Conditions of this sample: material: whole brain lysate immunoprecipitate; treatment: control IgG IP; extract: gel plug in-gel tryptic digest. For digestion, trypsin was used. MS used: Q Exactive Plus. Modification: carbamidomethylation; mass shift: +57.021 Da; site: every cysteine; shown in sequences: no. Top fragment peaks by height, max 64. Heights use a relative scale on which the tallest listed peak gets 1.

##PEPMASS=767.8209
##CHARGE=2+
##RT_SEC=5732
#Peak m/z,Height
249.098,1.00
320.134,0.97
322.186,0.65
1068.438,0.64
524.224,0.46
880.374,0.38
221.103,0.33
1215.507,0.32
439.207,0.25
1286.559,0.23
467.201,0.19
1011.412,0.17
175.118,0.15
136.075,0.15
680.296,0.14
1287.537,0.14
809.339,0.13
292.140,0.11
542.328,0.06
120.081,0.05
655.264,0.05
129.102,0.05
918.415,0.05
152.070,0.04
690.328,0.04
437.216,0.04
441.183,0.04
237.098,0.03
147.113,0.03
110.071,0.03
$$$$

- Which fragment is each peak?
  - y1 +R, 175.118
- y2 +F, 322.186
- y3 +D, 437.216
- y5 +NE, 680.296
- y6 +E, 809.339
- y7 +A, 880.374
- y8 +M, 1011.412
- y9 +G, 1068.438
- y10 +F, 1215.507
- b2 +(-17.03)-QH, 249.098
- b3 +A, 320.134
- b4 +F, 467.201
- b5 +G, 524.224
- b6 +M, 655.264
- a2, 221.103
- a3, 292.140
- a4, 439.207
- Imm-H, 110.071
- Imm-F, 120.081

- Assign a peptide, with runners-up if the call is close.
  (-17.03)-QHAFGMAENEDFR
Confidence: 99%